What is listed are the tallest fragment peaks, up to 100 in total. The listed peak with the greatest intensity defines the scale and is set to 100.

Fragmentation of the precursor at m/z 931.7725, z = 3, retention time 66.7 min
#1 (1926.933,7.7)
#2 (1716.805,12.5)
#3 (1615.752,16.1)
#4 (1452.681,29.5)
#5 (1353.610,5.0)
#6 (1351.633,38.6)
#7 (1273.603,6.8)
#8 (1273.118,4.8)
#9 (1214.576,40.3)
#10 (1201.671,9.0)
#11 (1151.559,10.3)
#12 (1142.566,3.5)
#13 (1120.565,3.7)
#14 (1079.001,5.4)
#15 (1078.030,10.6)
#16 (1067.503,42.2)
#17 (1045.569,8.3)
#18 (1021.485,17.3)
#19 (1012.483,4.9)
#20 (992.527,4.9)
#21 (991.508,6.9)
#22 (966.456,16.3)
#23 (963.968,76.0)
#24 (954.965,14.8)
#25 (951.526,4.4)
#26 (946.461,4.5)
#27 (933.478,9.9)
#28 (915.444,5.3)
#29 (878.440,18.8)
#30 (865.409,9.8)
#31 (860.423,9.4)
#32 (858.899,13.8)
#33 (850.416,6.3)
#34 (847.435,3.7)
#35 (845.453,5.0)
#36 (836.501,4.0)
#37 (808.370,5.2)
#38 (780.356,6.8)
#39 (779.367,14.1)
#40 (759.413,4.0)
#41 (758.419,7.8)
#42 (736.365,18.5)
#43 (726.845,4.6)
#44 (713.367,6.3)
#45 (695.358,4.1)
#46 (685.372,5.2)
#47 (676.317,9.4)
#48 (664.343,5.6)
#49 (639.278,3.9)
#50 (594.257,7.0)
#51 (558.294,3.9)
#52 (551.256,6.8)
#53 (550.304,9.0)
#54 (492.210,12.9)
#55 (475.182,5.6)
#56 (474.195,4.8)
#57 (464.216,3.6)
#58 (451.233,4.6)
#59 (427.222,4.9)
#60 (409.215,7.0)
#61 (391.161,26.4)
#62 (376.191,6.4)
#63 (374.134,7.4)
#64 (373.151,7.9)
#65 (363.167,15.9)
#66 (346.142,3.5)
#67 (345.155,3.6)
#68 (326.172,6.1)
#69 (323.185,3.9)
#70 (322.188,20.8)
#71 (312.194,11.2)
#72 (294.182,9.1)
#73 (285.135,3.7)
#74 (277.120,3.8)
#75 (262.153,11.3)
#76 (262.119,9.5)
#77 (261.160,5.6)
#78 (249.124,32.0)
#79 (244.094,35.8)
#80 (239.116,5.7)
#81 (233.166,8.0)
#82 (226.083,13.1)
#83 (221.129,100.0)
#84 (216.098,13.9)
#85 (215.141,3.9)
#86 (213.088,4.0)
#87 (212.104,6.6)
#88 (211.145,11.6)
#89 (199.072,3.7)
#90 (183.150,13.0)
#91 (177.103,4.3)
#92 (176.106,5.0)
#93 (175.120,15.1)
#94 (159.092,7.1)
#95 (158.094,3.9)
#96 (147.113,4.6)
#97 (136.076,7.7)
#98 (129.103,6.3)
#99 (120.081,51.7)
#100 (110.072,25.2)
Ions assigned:
- immonium H, 110.072
- immonium F, 120.081
- immonium Y, 136.076
- y1-NH3, 158.094
- y1, 175.120
- int PL-CO, 183.150
- int PL, 211.145
- int DP, 213.088
- int LT, 215.141
- int NE-CO, 216.098
- a2, 221.129
- int NE-H2O, 226.083
- int FL-CO, 233.166
- int TH, 239.116
- int NE, 244.094
- b2, 249.124
- int FL, 261.160
- int FN, 262.119
- int EF, 277.120
- int HF, 285.135
- int PLT-H2O, 294.182
- int PLT, 312.194
- y2, 322.188
- int LDP, 326.172
- b3-H2O, 345.155
- b3-NH3, 346.142
- b3, 363.167
- int FNE-H2O, 373.151
- int FLD, 376.191
- int FNE, 391.161
- int DPLT, 427.222
- y3, 451.233
- a4, 464.216
- b4-H2O, 474.195
- b4-NH3, 475.182
- b4, 492.210
- y4, 550.304
- b5, 639.278
- y11++, 676.317
- int PLTYTH, 713.367
- y12++, 726.845
- y6, 736.365
- y13++, 808.370
- y14++, 858.899
- y7, 865.409
- y15++, 915.444
- y16-H2O++, 954.965
- y16++, 963.968
- y8, 966.456
- y17-H2O++, 1012.483
- y17++, 1021.485
- y9, 1067.503
- y18++, 1078.030
- y19-H2O++, 1142.566
- y19++, 1151.559
- y10, 1214.576
- y11, 1351.633
- y12, 1452.681
- y13, 1615.752
- y14, 1716.805
- y16, 1926.933
Call: TFNEFLDPLTYTHFTTEGEVEFR
Conf.: 0.99
Modifications: none; Calculated monoisotopic mass: 2792.2970 Da; Explained intensity: 79%; Neutral mass: 2792.296 Da; Order not fixed by the main ion series: T1-F2, G18-E19

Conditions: The proteins had been digested by trypsin. Fragmentation | HCD.